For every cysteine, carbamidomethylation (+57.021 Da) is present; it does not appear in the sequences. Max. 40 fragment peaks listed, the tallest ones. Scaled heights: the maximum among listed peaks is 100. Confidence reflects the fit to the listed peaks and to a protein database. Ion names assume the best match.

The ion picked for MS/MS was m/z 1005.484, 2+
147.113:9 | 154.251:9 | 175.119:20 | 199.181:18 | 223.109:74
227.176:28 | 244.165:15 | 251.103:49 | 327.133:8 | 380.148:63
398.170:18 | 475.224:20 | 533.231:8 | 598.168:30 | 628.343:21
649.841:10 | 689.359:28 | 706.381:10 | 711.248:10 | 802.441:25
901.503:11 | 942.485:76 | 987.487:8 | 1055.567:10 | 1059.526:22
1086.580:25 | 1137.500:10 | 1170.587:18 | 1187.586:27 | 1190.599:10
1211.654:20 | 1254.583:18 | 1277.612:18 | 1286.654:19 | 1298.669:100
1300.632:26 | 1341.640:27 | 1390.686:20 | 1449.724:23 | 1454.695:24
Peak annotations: {"147.113": "y1 +K", "244.165": "y2 +P", "1059.526": "y10", "1187.586": "y11 +Q", "1286.654": "y12 +V", "1449.724": "y13 +Y", "398.170": "b3 +FSY"}
First choice: FSYYYVQDGIQEVSSPK
Confidence: probable, 90%
Intensity explained: 13%
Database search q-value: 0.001

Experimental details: Taxon: Drosophila melanogaster. Conditions of this sample: material: flight muscle. Protease used: trypsin. Setup: Q Exactive HF, HCD.